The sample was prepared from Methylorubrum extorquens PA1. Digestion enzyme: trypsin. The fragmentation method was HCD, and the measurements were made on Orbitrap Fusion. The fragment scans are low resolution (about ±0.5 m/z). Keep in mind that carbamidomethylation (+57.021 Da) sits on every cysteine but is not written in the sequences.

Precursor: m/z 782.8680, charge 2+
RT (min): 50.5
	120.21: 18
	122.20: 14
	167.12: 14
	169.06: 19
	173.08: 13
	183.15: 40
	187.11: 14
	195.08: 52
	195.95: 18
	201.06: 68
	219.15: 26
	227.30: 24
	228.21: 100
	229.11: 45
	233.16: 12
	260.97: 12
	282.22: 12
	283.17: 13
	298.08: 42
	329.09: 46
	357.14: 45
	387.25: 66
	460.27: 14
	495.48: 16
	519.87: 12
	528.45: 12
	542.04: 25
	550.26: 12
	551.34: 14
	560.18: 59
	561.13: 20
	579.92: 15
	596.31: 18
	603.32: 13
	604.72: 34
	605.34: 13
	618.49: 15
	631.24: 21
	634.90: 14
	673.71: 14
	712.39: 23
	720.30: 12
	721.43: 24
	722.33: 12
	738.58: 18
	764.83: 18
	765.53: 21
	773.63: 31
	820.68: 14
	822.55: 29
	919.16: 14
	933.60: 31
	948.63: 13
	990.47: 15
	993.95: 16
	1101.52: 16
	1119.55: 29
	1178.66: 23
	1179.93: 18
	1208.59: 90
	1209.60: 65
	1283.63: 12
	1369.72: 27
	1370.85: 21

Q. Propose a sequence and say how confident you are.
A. GAVEPYFREEPAEA
How sure: 99%
Next best: nothing close

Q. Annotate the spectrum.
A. 120.21 F immonium | 219.15 y2 | 228.21 b3 | 357.14 b4 | 387.25 y4 | 604.72 y10++ | 738.58 b13++ | 773.63 p-H2O++ | 948.63 y8 | 1178.66 b10 | 1208.59 y10 | 1209.60 y10 isotope

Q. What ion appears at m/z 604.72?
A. The peak at m/z 604.72 is the ion y10++, which here means the last 10 residues (PYFREEPAEA), charge 2+.

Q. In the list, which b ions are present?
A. b3, b4, b10 and b13.

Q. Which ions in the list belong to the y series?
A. y2, y4, y8 and y10.

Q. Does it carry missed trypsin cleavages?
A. 1: after R8.